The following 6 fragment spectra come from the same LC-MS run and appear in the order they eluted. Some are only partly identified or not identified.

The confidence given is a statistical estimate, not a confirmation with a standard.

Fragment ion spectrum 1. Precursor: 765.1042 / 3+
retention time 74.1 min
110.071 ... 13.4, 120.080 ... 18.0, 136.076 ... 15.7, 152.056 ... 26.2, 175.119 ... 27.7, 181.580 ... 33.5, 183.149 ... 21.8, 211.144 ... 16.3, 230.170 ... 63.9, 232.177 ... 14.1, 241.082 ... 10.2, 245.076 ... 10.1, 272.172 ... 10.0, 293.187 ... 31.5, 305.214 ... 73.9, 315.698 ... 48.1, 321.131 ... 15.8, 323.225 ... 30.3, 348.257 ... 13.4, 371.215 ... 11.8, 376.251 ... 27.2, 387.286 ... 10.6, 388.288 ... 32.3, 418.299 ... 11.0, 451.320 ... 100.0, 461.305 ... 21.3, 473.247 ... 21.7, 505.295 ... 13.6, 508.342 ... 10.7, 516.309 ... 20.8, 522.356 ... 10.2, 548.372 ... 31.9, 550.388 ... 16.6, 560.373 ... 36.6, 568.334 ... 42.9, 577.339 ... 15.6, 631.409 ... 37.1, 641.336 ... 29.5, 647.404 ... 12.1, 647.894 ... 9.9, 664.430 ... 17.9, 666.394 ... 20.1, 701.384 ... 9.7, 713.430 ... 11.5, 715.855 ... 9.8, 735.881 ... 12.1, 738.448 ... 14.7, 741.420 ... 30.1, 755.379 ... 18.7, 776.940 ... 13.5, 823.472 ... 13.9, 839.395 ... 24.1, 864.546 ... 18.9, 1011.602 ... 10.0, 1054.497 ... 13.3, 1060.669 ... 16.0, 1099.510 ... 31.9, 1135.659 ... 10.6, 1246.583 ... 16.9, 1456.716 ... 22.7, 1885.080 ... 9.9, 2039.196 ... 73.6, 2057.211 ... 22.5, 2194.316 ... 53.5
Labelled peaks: 451.320 (y1 +K(+304.21)), 550.388 (y2 +V), 664.430 (y3 +N), 864.546 (y5 +SI), 1060.669 (y7 +PV), 376.251 (b1 +(+304.21)-A), 505.295 (b2 +E), 647.404 (y3-NH3), 1135.659 (b5-H3PO4), 568.334 (b5-H3PO4 2+), 666.394 (b7-H3PO4 2+), 823.472 (b10-H3PO4 2+), 348.257 (a1), 305.214 (intact tag)
Peptide: (+304.21)-AEEK(+304.21)S(+79.97)PVSINVK(+304.21)
Match probability: 99%
Other possibilities: none

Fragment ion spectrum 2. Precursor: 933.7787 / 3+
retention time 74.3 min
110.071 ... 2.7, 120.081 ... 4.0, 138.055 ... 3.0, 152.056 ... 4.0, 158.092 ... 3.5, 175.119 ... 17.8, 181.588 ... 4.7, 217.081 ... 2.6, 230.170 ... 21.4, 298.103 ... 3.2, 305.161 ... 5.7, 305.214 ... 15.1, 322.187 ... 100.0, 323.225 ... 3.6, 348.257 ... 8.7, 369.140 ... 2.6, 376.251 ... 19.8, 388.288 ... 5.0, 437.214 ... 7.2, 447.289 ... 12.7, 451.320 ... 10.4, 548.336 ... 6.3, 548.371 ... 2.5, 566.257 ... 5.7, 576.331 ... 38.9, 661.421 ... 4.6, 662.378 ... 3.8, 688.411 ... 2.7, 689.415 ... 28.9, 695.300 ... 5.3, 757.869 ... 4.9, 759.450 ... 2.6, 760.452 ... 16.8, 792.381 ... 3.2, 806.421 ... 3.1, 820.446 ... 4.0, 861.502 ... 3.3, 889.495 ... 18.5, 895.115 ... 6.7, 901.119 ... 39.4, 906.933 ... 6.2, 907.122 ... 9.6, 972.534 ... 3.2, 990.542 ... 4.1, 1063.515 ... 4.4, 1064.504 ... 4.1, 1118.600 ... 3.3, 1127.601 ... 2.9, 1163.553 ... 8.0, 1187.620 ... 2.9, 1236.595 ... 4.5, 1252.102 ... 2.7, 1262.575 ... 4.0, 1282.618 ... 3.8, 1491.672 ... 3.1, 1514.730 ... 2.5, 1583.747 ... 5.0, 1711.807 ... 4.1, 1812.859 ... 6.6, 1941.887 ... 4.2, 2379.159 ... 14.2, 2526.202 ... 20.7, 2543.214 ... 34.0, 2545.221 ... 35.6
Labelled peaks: 175.119 (y1 +R), 322.187 (y2 +F), 437.214 (y3 +D), 566.257 (y4 +E), 695.300 (y5 +E), 1127.601 (y6 +K(+304.21)), 1514.730 (y9 +EEE), 757.869 (y9 2+), 376.251 (b1 +(+304.21)-A), 447.289 (b2 +A), 576.331 (b3 +E), 689.415 (b4 +L), 760.452 (b5 +A), 889.495 (b6 +E), 990.542 (b7 +T), 1118.600 (b8 +Q), 158.092 (y1-NH3), 305.161 (y2-NH3), 1583.747 (y10-H3PO4), 792.381 (y10-H3PO4 2+), 1711.807 (y11-H3PO4), 1812.859 (y12-H3PO4), 906.933 (y12-H3PO4 2+), 1941.887 (y13-H3PO4), 1063.515 (y15-H3PO4 2+), 1163.553 (y17-H3PO4 2+), 972.534 (b7-H2O), 1187.620 (b9-H3PO4), 348.257 (a1), 548.336 (a3), 661.421 (a4), 861.502 (a6), 901.119 (parent-H3PO4 3+), 806.421 (internal K(+304.21)EED), 120.081 (imm F), 305.214 (intact tag)
Peptide: (+304.21)-AAELAETQS(+79.97)EEEK(+304.21)EEDFR
Match probability: 99%
Other possibilities: none

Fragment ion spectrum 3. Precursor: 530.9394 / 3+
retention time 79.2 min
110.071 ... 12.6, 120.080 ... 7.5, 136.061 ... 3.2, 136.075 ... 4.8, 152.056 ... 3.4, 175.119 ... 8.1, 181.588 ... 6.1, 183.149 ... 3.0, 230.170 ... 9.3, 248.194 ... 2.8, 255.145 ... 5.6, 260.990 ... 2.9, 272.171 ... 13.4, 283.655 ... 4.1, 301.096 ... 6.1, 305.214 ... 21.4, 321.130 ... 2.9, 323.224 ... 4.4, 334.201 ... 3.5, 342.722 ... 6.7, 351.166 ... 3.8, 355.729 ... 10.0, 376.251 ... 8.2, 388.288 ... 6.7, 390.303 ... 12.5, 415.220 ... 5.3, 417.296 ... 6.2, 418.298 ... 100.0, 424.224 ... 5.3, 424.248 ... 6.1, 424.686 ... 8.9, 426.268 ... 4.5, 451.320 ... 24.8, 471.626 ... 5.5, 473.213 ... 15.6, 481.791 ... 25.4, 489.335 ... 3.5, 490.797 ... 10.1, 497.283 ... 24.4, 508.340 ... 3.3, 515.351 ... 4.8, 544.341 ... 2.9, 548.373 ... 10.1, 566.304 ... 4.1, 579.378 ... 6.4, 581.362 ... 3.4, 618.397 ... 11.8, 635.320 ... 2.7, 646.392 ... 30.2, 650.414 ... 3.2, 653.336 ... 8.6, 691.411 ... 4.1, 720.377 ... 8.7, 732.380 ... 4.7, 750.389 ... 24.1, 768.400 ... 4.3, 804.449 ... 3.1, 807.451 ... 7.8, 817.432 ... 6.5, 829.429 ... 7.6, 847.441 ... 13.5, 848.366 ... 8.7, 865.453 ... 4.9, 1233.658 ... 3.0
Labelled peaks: 175.119 (y1 +R), 272.171 (y2 +P), 497.283 (y4 +PQ), 848.366 (y7 +PSS(+79.97)), 424.686 (y7 2+), 473.213 (y8 2+ +P), 418.298 (b1 +(+304.21)-I), 515.351 (b2 +P), 646.392 (b3 +M), 255.145 (y2-NH3), 566.304 (y5-H3PO4), 283.655 (y5-H3PO4 2+), 653.336 (y6-H3PO4), 750.389 (y7-H3PO4), 847.441 (y8-H3PO4), 424.224 (y8-H3PO4 2+), 390.303 (a1), 618.397 (a3), 305.214 (intact tag)
Peptide: (+304.21)-IPMPPSS(+79.97)PQPR
Match probability: 98%
Other possibilities: none

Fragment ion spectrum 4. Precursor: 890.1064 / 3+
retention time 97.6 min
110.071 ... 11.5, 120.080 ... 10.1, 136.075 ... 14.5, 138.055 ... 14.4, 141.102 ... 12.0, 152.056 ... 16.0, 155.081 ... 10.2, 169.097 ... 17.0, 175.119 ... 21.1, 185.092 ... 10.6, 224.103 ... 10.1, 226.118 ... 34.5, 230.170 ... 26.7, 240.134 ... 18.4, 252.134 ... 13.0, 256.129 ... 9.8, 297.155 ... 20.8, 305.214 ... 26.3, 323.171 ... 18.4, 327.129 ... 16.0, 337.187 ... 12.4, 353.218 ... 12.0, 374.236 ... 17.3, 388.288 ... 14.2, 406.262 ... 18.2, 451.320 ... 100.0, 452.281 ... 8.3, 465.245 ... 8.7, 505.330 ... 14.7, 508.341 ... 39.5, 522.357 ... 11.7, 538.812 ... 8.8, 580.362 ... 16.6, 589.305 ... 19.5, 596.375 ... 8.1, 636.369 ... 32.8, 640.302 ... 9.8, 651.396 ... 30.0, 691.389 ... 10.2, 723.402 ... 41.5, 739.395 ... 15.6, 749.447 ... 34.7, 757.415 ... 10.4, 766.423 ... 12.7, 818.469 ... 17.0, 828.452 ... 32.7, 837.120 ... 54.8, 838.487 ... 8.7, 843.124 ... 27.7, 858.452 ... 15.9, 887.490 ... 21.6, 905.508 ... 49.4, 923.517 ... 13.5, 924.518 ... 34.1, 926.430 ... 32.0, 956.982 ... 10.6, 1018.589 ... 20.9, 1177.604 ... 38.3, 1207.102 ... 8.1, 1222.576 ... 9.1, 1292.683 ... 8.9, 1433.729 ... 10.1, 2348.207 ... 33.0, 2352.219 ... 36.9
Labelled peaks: 451.320 (y1 +K(+304.21)), 508.341 (y2 +G), 749.447 (y5 +PGS), 406.262 (b1 +(+304.21)-T), 505.330 (b2 +V), 636.369 (b3 +M), 723.402 (b4 +S), 923.517 (b6 +LS), 818.469 (b5-H2O), 905.508 (b6-H2O), 1018.589 (b7-H2O), 305.214 (intact tag)
Peptide: (+304.21)-TVMSLSLPSDGTGDSS(+79.97)PGSGK(+304.21)
Match probability: 45%
Other possibilities: (+304.21)-TVMSLS(+79.97)LPSDGTGDSSPGSGK(+304.21), probability 45%
These differ only in where the modification sits.

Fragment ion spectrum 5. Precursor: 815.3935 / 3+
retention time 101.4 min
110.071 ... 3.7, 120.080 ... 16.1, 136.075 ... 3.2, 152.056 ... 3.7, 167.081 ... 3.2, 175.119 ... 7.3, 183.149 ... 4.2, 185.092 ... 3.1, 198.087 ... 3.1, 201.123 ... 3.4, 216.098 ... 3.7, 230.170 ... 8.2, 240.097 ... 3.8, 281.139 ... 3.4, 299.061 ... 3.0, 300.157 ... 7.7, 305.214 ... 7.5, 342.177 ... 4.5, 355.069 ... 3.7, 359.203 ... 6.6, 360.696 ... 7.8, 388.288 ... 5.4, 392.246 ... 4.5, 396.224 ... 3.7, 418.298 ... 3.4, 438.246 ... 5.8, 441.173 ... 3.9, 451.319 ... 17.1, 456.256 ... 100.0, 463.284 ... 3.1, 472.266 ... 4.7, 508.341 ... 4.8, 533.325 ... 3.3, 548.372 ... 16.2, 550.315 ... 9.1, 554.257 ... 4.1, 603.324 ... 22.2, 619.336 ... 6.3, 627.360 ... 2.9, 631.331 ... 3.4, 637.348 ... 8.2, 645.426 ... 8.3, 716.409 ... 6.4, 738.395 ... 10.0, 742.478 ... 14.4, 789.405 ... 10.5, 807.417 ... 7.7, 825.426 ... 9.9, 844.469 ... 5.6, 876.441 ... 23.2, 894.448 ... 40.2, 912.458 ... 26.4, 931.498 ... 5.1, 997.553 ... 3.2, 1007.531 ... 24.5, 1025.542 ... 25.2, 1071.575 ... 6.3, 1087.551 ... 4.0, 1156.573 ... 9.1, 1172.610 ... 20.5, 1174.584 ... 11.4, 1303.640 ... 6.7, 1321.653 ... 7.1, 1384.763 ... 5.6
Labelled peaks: 175.119 (y1 +R), 359.203 (y3 +PS), 456.256 (y4 +P), 603.324 (y5 +F), 716.409 (y6 +L), 844.469 (y7 +Q), 931.498 (y8 +S), 392.246 (b1 +(+304.21)-S), 463.284 (b2 +A), 550.315 (b3 +S), 637.348 (b4 +S), 738.395 (b5 +T), 825.426 (b6 +S), 912.458 (b7 +S), 1025.542 (b8 +L), 1172.610 (b9 +F), 342.177 (y3-NH3), 438.246 (y4-H2O), 1087.551 (y10-H3PO4), 1174.584 (y11-H3PO4), 1321.653 (y12-H3PO4), 619.336 (b4-H2O), 807.417 (b6-H2O), 894.448 (b7-H2O), 1007.531 (b8-H2O), 997.553 (a8), 167.081 (internal PS-H2O), 185.092 (internal PS), 198.087 (internal SQ-H2O), 201.123 (internal SL), 216.098 (internal SQ), 120.080 (imm F), 305.214 (intact tag)
Peptide: (+304.21)-SASSTSSLFSSS(+79.97)SQLFPPSR
Match probability: 55%
Other possibilities: (+304.21)-SASSTSSLFSS(+79.97)SSQLFPPSR, probability 30%; (+304.21)-SASSTSSLFS(+79.97)SSSQLFPPSR, probability 10%
These differ only in where the modification sits.

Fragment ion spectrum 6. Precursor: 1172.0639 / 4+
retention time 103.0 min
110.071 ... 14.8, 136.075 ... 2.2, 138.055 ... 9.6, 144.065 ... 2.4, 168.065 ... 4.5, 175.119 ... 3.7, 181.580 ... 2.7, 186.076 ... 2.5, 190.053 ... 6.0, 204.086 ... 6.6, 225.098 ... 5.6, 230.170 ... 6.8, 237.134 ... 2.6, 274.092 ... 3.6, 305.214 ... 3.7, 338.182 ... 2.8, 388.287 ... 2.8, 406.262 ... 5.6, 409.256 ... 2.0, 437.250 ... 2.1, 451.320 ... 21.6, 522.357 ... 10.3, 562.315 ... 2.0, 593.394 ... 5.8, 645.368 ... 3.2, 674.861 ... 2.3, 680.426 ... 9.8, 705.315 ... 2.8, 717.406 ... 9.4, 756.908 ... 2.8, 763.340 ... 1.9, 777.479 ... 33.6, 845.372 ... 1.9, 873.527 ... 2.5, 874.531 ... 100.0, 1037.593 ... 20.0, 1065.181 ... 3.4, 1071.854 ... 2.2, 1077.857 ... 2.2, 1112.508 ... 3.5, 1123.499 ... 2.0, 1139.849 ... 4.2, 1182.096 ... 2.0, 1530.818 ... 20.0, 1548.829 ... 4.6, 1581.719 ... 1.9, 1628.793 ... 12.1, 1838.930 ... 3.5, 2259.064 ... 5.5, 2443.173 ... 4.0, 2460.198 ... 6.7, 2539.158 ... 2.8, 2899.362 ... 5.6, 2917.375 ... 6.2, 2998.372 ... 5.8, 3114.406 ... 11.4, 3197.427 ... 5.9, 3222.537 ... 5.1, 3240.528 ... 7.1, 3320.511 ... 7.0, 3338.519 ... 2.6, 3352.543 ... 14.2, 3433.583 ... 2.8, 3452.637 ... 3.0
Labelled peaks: 451.320 (y1 +K(+304.21)), 522.357 (y2 +A), 593.394 (y3 +A), 680.426 (y4 +S), 777.479 (y5 +P), 874.531 (y6 +P), 1037.593 (y7 +Y), 406.262 (b1 +(+304.21)-T), 845.372 (b5), 3222.537 (y27-NH3), 562.315 (b3-H3PO4), 674.861 (b11-H3PO4 2+), 1628.793 (b13-H3PO4), 1838.930 (b15-H3PO4), 3114.406 (b27-H3PO4), 3338.519 (b29-H3PO4), 225.098 (internal HS), 237.134 (internal VH), 338.182 (internal HSL), 437.250 (internal VHSL), 110.071 (imm H), 136.075 (imm Y), 305.214 (intact tag)
Peptide: (+304.21)-TSS(+79.97)NASTISGRLS(+79.97)PIMTEQDDLGDGDVHSLVYPPSAAK(+304.21)
Match probability: 20%
Other possibilities: (+304.21)-TS(+79.97)SNASTISGRLS(+79.97)PIMTEQDDLGDGDVHSLVYPPSAAK(+304.21), probability 20%; (+304.21)-TSS(+79.97)NASTISGRLSPIMTEQDDLGDGDVHS(+79.97)LVYPPSAAK(+304.21), probability 15%; (+304.21)-TS(+79.97)SNASTISGRLSPIMTEQDDLGDGDVHS(+79.97)LVYPPSAAK(+304.21), probability 15%
These differ only in where the modification sits.

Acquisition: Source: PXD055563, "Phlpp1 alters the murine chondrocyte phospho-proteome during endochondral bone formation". The origin of the sample is Mus musculus. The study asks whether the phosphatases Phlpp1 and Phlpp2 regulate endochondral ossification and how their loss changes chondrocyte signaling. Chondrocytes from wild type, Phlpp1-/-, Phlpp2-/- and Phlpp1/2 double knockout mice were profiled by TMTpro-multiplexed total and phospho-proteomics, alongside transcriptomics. Experimental condition: material: chondrocytes; extract: phosphopeptide enriched (Fe-NTA); fraction: 04. The digestion used trypsin. Measured on Orbitrap Fusion Lumos.